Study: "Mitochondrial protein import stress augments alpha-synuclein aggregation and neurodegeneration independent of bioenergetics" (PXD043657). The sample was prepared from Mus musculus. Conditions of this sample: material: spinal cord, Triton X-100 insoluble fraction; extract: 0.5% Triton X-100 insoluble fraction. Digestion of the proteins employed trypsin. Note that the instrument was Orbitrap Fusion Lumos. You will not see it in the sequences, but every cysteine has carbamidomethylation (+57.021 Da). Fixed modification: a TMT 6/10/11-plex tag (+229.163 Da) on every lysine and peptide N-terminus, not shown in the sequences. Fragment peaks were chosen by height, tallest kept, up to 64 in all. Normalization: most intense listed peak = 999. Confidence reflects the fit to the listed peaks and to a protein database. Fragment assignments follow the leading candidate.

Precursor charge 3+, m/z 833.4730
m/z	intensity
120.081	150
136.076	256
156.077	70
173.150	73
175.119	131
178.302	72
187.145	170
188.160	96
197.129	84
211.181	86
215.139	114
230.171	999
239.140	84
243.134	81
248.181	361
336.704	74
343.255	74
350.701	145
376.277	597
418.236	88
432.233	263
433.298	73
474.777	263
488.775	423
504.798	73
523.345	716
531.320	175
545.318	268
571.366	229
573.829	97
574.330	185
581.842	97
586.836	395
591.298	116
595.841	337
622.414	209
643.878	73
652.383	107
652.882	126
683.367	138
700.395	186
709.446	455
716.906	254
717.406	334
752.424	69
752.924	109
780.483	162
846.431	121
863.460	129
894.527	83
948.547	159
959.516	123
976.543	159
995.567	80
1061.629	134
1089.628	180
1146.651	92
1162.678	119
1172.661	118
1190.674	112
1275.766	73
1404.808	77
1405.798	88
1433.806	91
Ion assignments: [(376.277, "y1+ +K"), (523.345, "y2+ +F"), (622.414, "y3+ +V"), (709.446, "y4+ +S"), (780.483, "y5+ +A"), (894.527, "y6+ +N"), (995.567, "y7+ +T"), (700.395, "b4+"), (350.701, "b4++"), (863.460, "b5+ +Y"), (432.233, "b5++"), (976.543, "b6+ +L"), (488.775, "b6++"), (1089.628, "b7+ +L"), (545.318, "b7++"), (1190.674, "b8+ +T"), (595.841, "b8++"), (652.383, "b9++ +L"), (716.906, "b10++ +E"), (752.424, "b11++ +A"), (683.367, "b4-NH3+"), (846.431, "b5-NH3+"), (959.516, "b6-NH3+"), (1172.661, "b8-H2O+"), (586.836, "b8-H2O++"), (948.547, "a6+"), (1061.629, "a7+"), (1162.678, "a8+"), (187.145, "int LT-CO"), (197.129, "int LT-H2O"), (215.139, "int LT"), (243.134, "int LE"), (120.081, "immonium F"), (136.076, "immonium Y"), (230.171, "whole tag"), (652.882, "b9++ 13C"), (717.406, "b10++ 13C"), (752.924, "b11++ 13C")]
Best hit: ARNEYLLTLEATNASVFK [99%]
Modifications: only the fixed ones | Mass error: +1.0 ppm | Bonds covered: 14 of 17 | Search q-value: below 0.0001 | From protein: SLIT-ROBO Rho GTPase-activating protein 1 (Srgap1, Q91Z69) | Location: 239-256 | Neutral mass: 2497.397 Da